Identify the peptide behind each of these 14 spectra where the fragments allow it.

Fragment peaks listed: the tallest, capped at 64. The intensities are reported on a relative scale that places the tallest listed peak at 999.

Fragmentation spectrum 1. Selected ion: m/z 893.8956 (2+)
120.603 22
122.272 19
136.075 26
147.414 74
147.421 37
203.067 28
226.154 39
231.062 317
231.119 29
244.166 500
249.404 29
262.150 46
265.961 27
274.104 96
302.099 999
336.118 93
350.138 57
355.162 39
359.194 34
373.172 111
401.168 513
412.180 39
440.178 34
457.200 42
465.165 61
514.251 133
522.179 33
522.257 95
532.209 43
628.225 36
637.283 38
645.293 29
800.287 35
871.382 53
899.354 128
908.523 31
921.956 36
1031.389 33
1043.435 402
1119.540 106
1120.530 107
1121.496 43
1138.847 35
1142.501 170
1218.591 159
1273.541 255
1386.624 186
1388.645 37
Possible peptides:
  DDAVIMVGDYADYDPK (confidence 0.99)
Calculated monoisotopic mass: 1785.7767 Da
Intensity explained: 77%
Measured neutral mass: 1785.777 Da
Peaks accounted for: 136.075: immonium Y; 203.067: a_2; 226.154: y_2-H2O; 231.062: b_2; 231.119: internal MV; 244.166: y_2; 274.104: a_3; 302.099: b_3; 336.118: internal GDY; 350.138: internal DYA; 359.194: y_3; 373.172: a_4; 401.168: b_4; 465.165: internal DYAD; 514.251: b_5; 522.257: y_4; 637.283: y_5; 645.293: b_6; 871.382: y_7; 1043.435: y_9; 1142.501: y_10; 1273.541: y_11; 1386.624: y_12

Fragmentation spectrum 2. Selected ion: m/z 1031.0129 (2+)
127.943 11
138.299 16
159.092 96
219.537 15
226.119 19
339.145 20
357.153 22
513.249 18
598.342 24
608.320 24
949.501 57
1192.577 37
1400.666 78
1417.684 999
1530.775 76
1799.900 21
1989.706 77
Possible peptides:
  GVWSTLPQNEANLNQAYR (confidence 0.60)
Measured neutral mass: 2060.011 Da
Peaks accounted for: 159.092: immonium W; 226.119: internal PQ; 513.249: b_5-H2O; 949.501: y_8; 1192.577: y_10; 1400.666: y_12-NH3; 1417.684: y_12; 1530.775: y_13

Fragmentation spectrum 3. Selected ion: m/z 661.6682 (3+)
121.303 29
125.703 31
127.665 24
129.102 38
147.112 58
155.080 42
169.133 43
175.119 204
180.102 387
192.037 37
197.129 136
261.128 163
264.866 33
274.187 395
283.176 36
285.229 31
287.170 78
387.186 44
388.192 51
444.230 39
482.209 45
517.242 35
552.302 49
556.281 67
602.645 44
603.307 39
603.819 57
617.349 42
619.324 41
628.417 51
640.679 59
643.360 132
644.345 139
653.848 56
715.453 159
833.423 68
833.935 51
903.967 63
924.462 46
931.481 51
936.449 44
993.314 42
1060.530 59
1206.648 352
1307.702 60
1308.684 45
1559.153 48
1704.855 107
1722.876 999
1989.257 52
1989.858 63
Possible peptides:
  IM[Oxidation]GPNFTPGKKEDLYEK (confidence 0.90)
Calculated monoisotopic mass: 1981.9819 Da
Intensity explained: 43%
Measured neutral mass: 1981.983 Da
Peaks accounted for: 129.102: y_1-H2O; 147.112: y_1; 197.129: b_2-CH4SO; 261.128: b_2; 283.176: internal PGK; 552.302: y_4; 603.819: y_10²⁺; 833.423: y_14²⁺; 924.462: y_7; 1206.648: y_10; 1307.702: y_11; 1704.855: y_15-H2O; 1722.876: y_15

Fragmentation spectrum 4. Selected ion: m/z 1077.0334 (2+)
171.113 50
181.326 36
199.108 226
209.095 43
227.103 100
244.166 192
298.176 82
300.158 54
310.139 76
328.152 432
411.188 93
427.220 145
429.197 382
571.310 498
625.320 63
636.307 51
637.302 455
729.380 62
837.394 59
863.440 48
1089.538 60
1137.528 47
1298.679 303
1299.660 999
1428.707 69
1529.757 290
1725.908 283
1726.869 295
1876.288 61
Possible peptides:
  TPETPVTEPITNGSSAPETPK (confidence 0.90)
Calculated monoisotopic mass: 2152.0536 Da
Intensity explained: 45%
Measured neutral mass: 2152.052 Da
Peaks accounted for: 171.113: a_2; 199.108: b_2; 227.103: internal PE; 244.166: y_2; 298.176: internal TPV; 300.158: a_3; 310.139: b_3-H2O; 328.152: b_3; 411.188: b_4-H2O; 427.220: internal ETPV; 429.197: b_4; 571.310: y_5; 625.320: b_6; 729.380: y_7; 837.394: b_8-H2O

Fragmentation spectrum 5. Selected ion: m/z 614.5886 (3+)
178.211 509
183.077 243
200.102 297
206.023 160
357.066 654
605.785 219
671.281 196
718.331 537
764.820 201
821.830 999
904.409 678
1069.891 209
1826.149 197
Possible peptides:
  AQDGEDNAHGEPEESTR (confidence 0.90)
Calculated monoisotopic mass: 1840.7460 Da
Intensity explained: 58%
Measured neutral mass: 1840.744 Da
Peaks accounted for: 183.077: b_2-NH3; 200.102: b_2; 671.281: y_12²⁺; 718.331: y_6; 821.830: y_15²⁺; 904.409: y_8

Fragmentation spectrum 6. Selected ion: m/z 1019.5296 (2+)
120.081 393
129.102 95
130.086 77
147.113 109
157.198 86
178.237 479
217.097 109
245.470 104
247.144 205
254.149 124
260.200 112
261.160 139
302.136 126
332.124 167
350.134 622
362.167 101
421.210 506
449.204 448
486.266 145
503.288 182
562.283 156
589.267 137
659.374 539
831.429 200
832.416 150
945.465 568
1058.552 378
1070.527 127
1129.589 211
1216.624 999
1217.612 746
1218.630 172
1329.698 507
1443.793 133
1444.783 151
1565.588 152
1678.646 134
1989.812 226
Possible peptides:
  FSDVFLISALNGDGVQDIK (confidence 0.99)
Calculated monoisotopic mass: 2037.0419 Da
Intensity explained: 67%
Measured neutral mass: 2037.045 Da
Peaks accounted for: 120.081: immonium F; 129.102: y_1-H2O; 130.086: y_1-NH3; 147.113: y_1; 217.097: b_2-H2O; 247.144: internal VF; 260.200: y_2; 261.160: internal FL; 302.136: internal SDV; 332.124: b_3-H2O; 350.134: b_3; 421.210: a_4; 449.204: b_4; 503.288: y_4; 659.374: y_6; 831.429: y_8; 945.465: y_9; 1058.552: y_10; 1129.589: y_11; 1216.624: y_12; 1329.698: y_13

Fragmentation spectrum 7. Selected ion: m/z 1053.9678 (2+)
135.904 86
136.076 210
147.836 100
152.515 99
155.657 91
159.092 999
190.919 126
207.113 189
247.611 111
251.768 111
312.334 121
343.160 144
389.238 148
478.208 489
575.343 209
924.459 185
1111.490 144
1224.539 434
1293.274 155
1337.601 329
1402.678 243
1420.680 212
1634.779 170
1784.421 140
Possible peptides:
  AYWGYELNADSM[Oxidation]DSVIEK (confidence 0.90)
Calculated monoisotopic mass: 2105.9252 Da
Intensity explained: 51%
Measured neutral mass: 2105.921 Da
Peaks accounted for: 136.076: immonium Y; 159.092: immonium W; 207.113: a_2; 389.238: y_3; 478.208: b_4; 575.343: y_5; 1224.539: y_11

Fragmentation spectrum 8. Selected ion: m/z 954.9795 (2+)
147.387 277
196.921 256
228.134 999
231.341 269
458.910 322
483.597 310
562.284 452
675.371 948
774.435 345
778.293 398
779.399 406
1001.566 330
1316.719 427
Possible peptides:
  LNSDYSDLNIVINSVDK (confidence 0.90)
Calculated monoisotopic mass: 1907.9476 Da
Intensity explained: 68%
Measured neutral mass: 1907.944 Da
Peaks accounted for: 228.134: b_2; 562.284: y_5; 675.371: y_6; 774.435: y_7; 778.293: b_7-NH3; 1001.566: y_9; 1316.719: y_12

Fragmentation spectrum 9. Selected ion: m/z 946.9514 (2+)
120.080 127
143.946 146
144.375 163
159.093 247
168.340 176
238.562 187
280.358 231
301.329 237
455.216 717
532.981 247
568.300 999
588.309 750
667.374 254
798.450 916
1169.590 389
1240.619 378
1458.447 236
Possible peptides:
  WGFDFANEQPLPTSQR (confidence 0.90)
Calculated monoisotopic mass: 1891.8853 Da
Intensity explained: 44%
Measured neutral mass: 1891.888 Da
Peaks accounted for: 120.080: immonium F; 159.093: immonium W; 588.309: y_5; 798.450: y_7; 1169.590: y_10; 1240.619: y_11

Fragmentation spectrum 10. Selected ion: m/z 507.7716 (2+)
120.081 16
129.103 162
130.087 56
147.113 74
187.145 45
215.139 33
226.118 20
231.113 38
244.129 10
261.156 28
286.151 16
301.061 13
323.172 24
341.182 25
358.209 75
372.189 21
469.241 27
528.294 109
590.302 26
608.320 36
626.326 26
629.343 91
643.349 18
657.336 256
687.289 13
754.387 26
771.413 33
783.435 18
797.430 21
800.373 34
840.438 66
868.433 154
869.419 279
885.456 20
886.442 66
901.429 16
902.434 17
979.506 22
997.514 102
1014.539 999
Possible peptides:
  [Gln->pyro-Glu]-QFLREPNK (confidence 0.99)
Calculated monoisotopic mass: 1013.5294 Da
Intensity explained: 73%
Measured neutral mass: 1013.529 Da
Peaks accounted for: 120.081: immonium F; 129.103: y_1-H2O; 130.087: y_1-NH3; 147.113: y_1; 231.113: a_2; 244.129: y_4²⁺; 261.156: y_2; 341.182: y_3-NH3; 358.209: y_3; 372.189: b_3; 469.241: y_4-H2O; 528.294: b_4; 626.326: y_5-NH3; 629.343: a_5; 643.349: y_5; 657.336: b_5; 754.387: b_6; 840.438: a_7; 868.433: b_7; 1014.539: precursor

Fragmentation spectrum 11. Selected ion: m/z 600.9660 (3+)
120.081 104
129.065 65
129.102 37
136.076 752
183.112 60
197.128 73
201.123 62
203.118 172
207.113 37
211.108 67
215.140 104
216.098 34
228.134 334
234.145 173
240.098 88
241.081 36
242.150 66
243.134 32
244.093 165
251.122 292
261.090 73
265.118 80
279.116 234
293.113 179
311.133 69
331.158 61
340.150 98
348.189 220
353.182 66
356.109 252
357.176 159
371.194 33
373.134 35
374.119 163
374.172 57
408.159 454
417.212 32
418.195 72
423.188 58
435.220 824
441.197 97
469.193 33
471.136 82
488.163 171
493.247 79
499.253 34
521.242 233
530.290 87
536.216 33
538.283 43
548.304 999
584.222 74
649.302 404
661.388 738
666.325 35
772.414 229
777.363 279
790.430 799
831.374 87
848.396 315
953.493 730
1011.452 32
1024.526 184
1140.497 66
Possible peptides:
  FMEIQQAYEILSNSK (confidence 0.99)
Calculated monoisotopic mass: 1799.8764 Da
Intensity explained: 79%
Measured neutral mass: 1799.876 Da
Peaks accounted for: 120.081: immonium F; 129.102: y_1-H2O; 136.076: immonium Y; 183.112: internal LS-H2O; 201.123: internal LS; 215.140: internal EI-CO; 234.145: y_2; 242.150: internal IQ; 243.134: internal EI; 251.122: a_2; 261.090: internal ME; 265.118: internal YE-CO; 279.116: b_2; 293.113: internal YE; 331.158: y_3-NH3; 348.189: y_3; 353.182: internal EIQ-H2O; 371.194: internal EIQ; 374.172: internal MEI; 408.159: b_3; 417.212: y_4-H2O; 418.195: y_4-NH3; 435.220: y_4; 493.247: a_4; 499.253: internal EIQQ; 521.242: b_4; 530.290: y_5-H2O; 548.304: y_5; 649.302: b_5; 661.388: y_6; 772.414: y_7-H2O; 777.363: b_6; 790.430: y_7; 831.374: b_7-NH3; 848.396: b_7; 953.493: y_8; 1011.452: b_8; 1024.526: y_9; 1140.497: b_9

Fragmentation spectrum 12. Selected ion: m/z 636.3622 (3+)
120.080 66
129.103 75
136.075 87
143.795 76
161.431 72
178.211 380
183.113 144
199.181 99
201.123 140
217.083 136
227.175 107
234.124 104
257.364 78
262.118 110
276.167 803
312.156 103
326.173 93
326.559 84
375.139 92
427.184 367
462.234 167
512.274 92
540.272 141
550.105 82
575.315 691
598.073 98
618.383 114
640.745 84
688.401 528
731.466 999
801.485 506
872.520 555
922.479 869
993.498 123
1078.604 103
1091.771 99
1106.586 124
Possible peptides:
  ISALTHANNIALIIADTR (confidence 0.90)
Calculated monoisotopic mass: 1906.0636 Da
Intensity explained: 58%
Measured neutral mass: 1906.065 Da
Peaks accounted for: 183.113: b_2-H2O; 199.181: internal LI-CO; 201.123: b_2; 217.083: internal DT; 227.175: internal LI; 276.167: y_2; 462.234: y_4; 575.315: y_5; 688.401: y_6; 801.485: y_7; 872.520: y_8; 922.479: b_9; 1078.604: a_11; 1106.586: b_11

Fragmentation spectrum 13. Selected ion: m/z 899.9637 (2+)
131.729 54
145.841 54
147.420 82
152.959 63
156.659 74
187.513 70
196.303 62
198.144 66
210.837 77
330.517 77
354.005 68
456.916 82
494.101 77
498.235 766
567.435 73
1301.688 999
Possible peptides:
  REPDPPGTEPSHPVRK (confidence 0.60)
Measured neutral mass: 1797.913 Da
Peaks accounted for: 498.235: b_4; 1301.688: y_12

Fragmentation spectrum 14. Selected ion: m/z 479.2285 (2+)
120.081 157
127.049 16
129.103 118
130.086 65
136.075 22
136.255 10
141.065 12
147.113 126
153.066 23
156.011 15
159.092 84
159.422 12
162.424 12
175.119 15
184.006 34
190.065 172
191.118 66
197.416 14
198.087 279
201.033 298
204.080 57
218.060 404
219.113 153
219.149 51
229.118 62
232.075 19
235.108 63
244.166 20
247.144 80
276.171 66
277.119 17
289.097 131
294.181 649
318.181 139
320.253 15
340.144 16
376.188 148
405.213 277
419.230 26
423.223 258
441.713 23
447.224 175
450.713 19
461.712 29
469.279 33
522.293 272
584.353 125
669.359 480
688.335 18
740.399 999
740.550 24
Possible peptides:
  GC[Carbamidomethyl]AFVEFK (confidence 0.99)
Calculated monoisotopic mass: 956.4426 Da
Intensity explained: 81%
Measured neutral mass: 956.442 Da
Peaks accounted for: 120.081: immonium F; 129.103: y_1-H2O; 130.086: y_1-NH3; 147.113: y_1; 190.065: a_2; 191.118: internal AF-CO; 204.080: internal C[Carbamidomethyl]A-CO; 218.060: b_2; 219.113: internal AF; 219.149: internal FV-CO; 229.118: internal VE; 232.075: internal C[Carbamidomethyl]A; 247.144: internal FV; 276.171: y_2-H2O; 277.119: internal EF; 289.097: b_3; 294.181: y_2; 318.181: internal AFV; 376.188: internal FVE; 405.213: y_3-H2O; 423.223: y_3; 441.713: y_7-H2O²⁺; 447.224: internal AFVE; 450.713: y_7²⁺; 522.293: y_4; 669.359: y_5; 740.399: y_6

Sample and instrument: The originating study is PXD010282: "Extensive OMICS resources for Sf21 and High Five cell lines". The study covers Spodoptera frugiperda and Trichoplusia ni. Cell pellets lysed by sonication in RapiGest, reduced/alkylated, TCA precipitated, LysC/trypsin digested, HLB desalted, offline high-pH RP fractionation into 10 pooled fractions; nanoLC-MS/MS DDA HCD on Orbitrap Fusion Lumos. The protease here was trypsin. Note that fragments of known charge are reported as if singly charged.